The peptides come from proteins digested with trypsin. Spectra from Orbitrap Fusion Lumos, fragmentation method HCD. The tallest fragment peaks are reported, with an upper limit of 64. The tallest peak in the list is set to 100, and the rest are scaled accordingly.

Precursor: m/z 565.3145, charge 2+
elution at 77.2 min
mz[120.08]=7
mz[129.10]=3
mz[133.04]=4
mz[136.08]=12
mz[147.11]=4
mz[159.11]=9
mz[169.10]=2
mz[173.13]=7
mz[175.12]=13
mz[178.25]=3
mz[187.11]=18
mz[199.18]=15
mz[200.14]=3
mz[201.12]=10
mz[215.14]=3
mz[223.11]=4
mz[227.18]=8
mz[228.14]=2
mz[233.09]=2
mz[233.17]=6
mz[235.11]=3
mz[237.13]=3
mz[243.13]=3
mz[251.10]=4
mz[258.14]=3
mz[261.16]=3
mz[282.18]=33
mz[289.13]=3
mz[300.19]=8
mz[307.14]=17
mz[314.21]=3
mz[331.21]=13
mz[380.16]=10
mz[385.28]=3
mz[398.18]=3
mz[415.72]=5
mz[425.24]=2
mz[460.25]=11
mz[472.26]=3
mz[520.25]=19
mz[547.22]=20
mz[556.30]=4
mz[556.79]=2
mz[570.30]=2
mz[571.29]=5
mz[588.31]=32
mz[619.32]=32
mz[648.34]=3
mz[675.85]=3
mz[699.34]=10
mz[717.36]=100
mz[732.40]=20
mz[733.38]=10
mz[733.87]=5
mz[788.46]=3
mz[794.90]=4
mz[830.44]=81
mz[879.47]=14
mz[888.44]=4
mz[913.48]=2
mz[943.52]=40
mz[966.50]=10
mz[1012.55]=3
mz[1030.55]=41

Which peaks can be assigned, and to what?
{"159.11": "a2", "169.10": "b2-H2O", "173.13": "int SL-CO", "175.12": "y1", "187.11": "b2", "199.18": "int LL-CO", "201.12": "int SL", "215.14": "int LE-CO", "227.18": "int LL", "243.13": "int LE", "282.18": "b3-H2O", "300.19": "b3", "314.21": "int SLL", "331.21": "y3", "415.72": "y7^2", "460.25": "y4", "472.26": "y8^2", "570.30": "y5-H2O", "588.31": "y5", "699.34": "y6-H2O", "717.36": "y6", "830.44": "y7", "943.52": "y8", "1012.55": "y9-H2O", "1030.55": "y9"}

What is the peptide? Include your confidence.
VSLLEQEGVR 99%